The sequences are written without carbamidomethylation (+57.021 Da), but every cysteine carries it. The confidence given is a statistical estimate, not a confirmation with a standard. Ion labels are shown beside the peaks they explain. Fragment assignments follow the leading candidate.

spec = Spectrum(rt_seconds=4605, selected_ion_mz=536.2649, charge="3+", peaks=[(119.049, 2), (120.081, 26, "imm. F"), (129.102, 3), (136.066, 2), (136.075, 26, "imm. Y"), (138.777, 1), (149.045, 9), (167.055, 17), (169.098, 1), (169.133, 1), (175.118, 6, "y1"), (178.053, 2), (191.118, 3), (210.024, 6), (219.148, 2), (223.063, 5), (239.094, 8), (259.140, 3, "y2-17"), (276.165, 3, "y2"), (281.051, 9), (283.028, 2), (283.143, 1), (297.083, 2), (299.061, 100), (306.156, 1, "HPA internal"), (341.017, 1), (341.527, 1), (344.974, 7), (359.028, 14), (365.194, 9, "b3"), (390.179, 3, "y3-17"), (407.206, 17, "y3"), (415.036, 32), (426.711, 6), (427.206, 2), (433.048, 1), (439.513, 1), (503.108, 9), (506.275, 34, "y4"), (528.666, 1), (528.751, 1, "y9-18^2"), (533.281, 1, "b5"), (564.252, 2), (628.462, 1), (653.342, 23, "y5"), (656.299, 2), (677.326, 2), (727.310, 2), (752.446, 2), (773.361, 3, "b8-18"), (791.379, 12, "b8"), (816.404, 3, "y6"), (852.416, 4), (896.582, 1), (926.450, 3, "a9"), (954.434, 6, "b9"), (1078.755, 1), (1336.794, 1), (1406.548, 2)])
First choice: VQHPAGSNYFVMTR, probability 99%
Monoisotopic mass: 1605.7722 Da | Precursor error: +0.4 ppm | Explained intensity: 40% | Bonds covered: 8 of 13

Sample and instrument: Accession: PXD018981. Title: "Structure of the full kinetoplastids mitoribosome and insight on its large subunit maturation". The study covers Leishmania tarentolae and Trypanosoma cruzi cruzi. Enzyme: trypsin. The spectra were recorded on Q Exactive.